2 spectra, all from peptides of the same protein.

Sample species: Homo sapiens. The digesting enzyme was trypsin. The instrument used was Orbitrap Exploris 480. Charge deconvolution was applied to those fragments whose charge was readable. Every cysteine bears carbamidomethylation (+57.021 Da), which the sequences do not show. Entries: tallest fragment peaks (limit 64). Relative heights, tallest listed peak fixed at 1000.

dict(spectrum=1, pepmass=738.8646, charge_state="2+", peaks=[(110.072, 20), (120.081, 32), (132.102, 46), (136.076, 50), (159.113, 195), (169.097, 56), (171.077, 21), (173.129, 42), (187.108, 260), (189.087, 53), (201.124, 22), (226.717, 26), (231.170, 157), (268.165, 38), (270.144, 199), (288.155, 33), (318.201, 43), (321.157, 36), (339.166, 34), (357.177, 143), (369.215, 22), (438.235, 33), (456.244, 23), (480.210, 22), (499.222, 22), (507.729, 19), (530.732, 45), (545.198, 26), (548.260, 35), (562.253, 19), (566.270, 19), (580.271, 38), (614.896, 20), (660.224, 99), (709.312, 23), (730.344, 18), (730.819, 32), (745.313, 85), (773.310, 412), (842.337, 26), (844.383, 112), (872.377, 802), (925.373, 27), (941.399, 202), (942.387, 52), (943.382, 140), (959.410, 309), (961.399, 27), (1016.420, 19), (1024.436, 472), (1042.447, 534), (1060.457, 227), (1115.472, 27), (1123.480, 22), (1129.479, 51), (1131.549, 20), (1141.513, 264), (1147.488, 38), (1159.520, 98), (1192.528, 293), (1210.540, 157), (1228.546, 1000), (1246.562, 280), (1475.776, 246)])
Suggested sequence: YEHDDIVSTVSVL - very high
Fragment ions:
  132.102 y1
  231.170 y2
  318.201 y3
  545.198 b4
  660.224 b5
  773.310 b6
  872.377 b7
  959.410 b8
  480.210 b8++
  1060.457 b9
  530.732 b9++
  1159.520 b10
  580.271 b10++
  1246.562 b11
  941.399 b8-H2O
  1042.447 b9-H2O
  1141.513 b10-H2O
  1228.546 b11-H2O
  745.313 a6
  844.383 a7
  730.344 p-NH3++
  159.113 internal-VS-CO
  169.097 internal-VS-H2O
  171.077 internal-ST-H2O
  173.129 internal-TV-CO
  187.108 internal-VS
  189.087 internal-ST
  201.124 internal-TV
  270.144 internal-VST-H2O
  288.155 internal-VST
  110.072 immonium H
  136.076 immonium Y

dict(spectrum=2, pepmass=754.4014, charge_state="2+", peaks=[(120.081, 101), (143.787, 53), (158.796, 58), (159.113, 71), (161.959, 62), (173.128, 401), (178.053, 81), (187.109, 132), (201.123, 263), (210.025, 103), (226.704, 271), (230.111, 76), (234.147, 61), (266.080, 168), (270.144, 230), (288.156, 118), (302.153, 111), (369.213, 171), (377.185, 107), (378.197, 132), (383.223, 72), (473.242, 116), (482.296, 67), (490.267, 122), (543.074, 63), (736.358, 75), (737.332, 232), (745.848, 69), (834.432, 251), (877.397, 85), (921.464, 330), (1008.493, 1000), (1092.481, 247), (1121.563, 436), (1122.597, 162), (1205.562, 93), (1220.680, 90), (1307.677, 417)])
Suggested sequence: TVSVLSSGTQAVSGSK - very high
Fragment ions:
  234.147 y2
  378.197 y4
  834.432 y9
  921.464 y10
  1008.493 y11
  1121.563 y12
  1307.677 y14
  201.123 b2
  288.156 b3
  270.144 b3-H2O
  369.213 b4-H2O
  482.296 b5-H2O
  173.128 a2
  159.113 internal-VS-CO
  187.109 internal-VS
  230.111 internal-TQ

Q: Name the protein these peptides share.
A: Methylosome protein WDR77 (WDR77, Q9BQA1).

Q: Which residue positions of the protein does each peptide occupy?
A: YEHDDIVSTVSVL (122-134), TVSVLSSGTQAVSGSK (130-145).

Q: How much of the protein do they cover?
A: 7% coverage, from 24 of 342 residues.